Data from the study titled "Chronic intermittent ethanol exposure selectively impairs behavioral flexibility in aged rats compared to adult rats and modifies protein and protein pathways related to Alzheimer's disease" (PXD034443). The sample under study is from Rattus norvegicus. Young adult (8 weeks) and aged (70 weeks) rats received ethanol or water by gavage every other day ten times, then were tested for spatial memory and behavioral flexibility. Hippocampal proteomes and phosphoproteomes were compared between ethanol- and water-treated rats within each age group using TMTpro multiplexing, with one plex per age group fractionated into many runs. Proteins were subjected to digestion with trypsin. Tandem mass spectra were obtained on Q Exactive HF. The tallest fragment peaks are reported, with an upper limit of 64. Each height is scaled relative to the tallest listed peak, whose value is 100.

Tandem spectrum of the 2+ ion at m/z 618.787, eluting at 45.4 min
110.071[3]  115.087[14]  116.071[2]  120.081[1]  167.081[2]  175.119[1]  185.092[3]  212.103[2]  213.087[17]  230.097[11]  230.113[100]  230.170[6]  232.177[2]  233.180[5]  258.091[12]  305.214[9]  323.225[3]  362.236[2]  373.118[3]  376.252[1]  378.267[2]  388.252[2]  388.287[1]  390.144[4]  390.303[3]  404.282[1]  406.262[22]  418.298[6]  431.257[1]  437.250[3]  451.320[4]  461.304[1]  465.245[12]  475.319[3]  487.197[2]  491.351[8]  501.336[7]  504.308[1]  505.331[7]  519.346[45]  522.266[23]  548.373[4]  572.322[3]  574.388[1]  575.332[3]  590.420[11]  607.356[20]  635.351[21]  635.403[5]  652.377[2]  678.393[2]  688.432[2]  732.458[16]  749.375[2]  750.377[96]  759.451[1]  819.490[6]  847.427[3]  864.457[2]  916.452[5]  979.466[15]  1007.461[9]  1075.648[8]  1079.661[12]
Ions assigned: 230.113 (y2 +PN) | 390.144 (y3 +C[Carbamidomethyl]) | 487.197 (y4 +P) | 465.245 (b1 +[TMTpro]-C[Carbamidomethyl]) | 522.266 (b2 +G) | 635.351 (b3 +I) | 750.377 (b4 +D) | 847.427 (b5 +P) | 1007.461 (b6 +C[Carbamidomethyl]) | 212.103 (y2-18) | 213.087 (y2-17) | 373.118 (y3-17) | 437.250 (a1) | 607.356 (a3) | 979.466 (a6) | 230.097 (internal-PC[Carbamidomethyl]-28) | 258.091 (internal-PC[Carbamidomethyl]) | 305.214 (tag ion)
Proposed sequence: [TMTpro]-C[Carbamidomethyl]GIDPC[Carbamidomethyl]PN
ID confidence: 0.99
Alternative assignments: -
Elemental formula: C44[13C]7H82N12[15N]2O17S2; Share of listed intensity explained: 60%; Bond coverage: 6 of 7; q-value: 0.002; Source protein: Gap junction protein (Gjb6, A6KHB2); Taxon: Rattus norvegicus; Termini: one end was not made by the enzyme